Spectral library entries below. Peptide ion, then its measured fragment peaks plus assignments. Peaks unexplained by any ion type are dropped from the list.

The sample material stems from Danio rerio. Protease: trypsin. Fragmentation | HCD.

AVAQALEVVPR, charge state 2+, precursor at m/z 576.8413
moz:982.5704 | int:0.61 | ion:y9,
moz:965.5461 | int:0.04 | ion:y9-17,
moz:911.5323 | int:0.30 | ion:y8,
moz:894.5067 | int:0.14 | ion:y8-17,
moz:893.5156 | int:0.03 | ion:y8-18,
moz:783.4738 | int:1.00 | ion:y7,
moz:712.4369 | int:0.73 | ion:y6,
moz:599.3523 | int:0.53 | ion:y5,
moz:581.3433 | int:0.04 | ion:y5-18,
moz:470.3096 | int:0.29 | ion:y4,
moz:447.2645 | int:0.15 | ion:y8-18^2+,
moz:441.2448 | int:0.05 | ion:b5,
moz:424.2188 | int:0.03 | ion:b5-17,
moz:371.2408 | int:0.17 | ion:y3,
moz:370.2088 | int:0.06 | ion:b4,
moz:353.1830 | int:0.03 | ion:b4-17,
moz:314.1701 | int:0.03 | ion:internal ALE,
moz:313.1873 | int:0.04 | ion:internal QAL,
moz:299.1722 | int:0.05 | ion:internal VAQ,
moz:272.1724 | int:0.29 | ion:y2,
moz:271.1409 | int:0.17 | ion:internal AQA,
moz:255.1457 | int:0.13 | ion:y2-17,
moz:243.1340 | int:0.04 | ion:internal LE,
moz:242.1504 | int:0.11 | ion:b3,
moz:200.1035 | int:0.38 | ion:internal AQ,
moz:197.1291 | int:0.07 | ion:internal VP,
moz:185.1285 | int:0.03 | ion:internal AL,
moz:175.1192 | int:0.11 | ion:y1,
moz:172.1086 | int:0.05 | ion:internal AQ-28,
moz:171.1132 | int:0.58 | ion:b2,
moz:169.1339 | int:0.02 | ion:internal VP-28,
moz:157.1338 | int:0.03 | ion:internal AL-28,
moz:143.1182 | int:0.72 | ion:a2
Confidence: confident

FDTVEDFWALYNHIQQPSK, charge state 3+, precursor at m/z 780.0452
moz:1746.8480 | int:0.07 | ion:y14,
moz:1485.7686 | int:0.15 | ion:y12 isotope,
moz:1484.7683 | int:0.14 | ion:y12,
moz:1298.6879 | int:0.45 | ion:y11,
moz:1281.6693 | int:0.07 | ion:y11-17,
moz:1227.6505 | int:0.36 | ion:y10,
moz:1114.5663 | int:0.48 | ion:y9,
moz:1097.5425 | int:0.07 | ion:y9-17,
moz:951.5023 | int:0.33 | ion:y8,
moz:938.9581 | int:0.22 | ion:y15^2+ isotope,
moz:938.4571 | int:0.17 | ion:y15^2+,
moz:929.9498 | int:0.09 | ion:y15-17^2+,
moz:873.9364 | int:0.10 | ion:y14^2+,
moz:837.4587 | int:0.22 | ion:y7,
moz:742.8867 | int:0.17 | ion:y12^2+,
moz:700.4000 | int:0.17 | ion:y6,
moz:649.8467 | int:0.15 | ion:y11^2+,
moz:614.3288 | int:0.11 | ion:y10^2+,
moz:587.3157 | int:0.22 | ion:y5,
moz:578.2263 | int:0.07 | ion:internal EDFW,
moz:570.2893 | int:0.11 | ion:y5-17,
moz:528.2576 | int:0.07 | ion:internal LYNH,
moz:520.2198 | int:0.15 | ion:internal DFWA,
moz:459.2588 | int:0.07 | ion:y4,
moz:449.1830 | int:0.10 | ion:internal DFW,
moz:442.2291 | int:0.18 | ion:y4-17,
moz:441.2458 | int:0.11 | ion:y4-18,
moz:405.1927 | int:0.08 | ion:internal FWA,
moz:392.1458 | int:0.16 | ion:internal EDF,
moz:364.1508 | int:0.45 | ion:b3,
moz:346.1404 | int:0.51 | ion:b3-18,
moz:344.1459 | int:0.14 | ion:internal VED,
moz:334.1557 | int:0.09 | ion:internal FW,
moz:331.1982 | int:0.86 | ion:y3,
moz:313.1873 | int:0.08 | ion:y3-18,
moz:306.1608 | int:0.07 | ion:internal FW-28,
moz:263.1031 | int:1.00 | ion:b2,
moz:258.1241 | int:0.09 | ion:internal WA,
moz:245.0774 | int:0.17 | ion:internal ED,
moz:235.1082 | int:0.64 | ion:a2,
moz:234.1453 | int:0.16 | ion:y2,
moz:229.1186 | int:0.07 | ion:internal VE,
moz:217.0824 | int:0.13 | ion:internal DT,
moz:201.1239 | int:0.24 | ion:internal TV,
moz:173.1288 | int:0.57 | ion:internal TV-28
Confidence: confident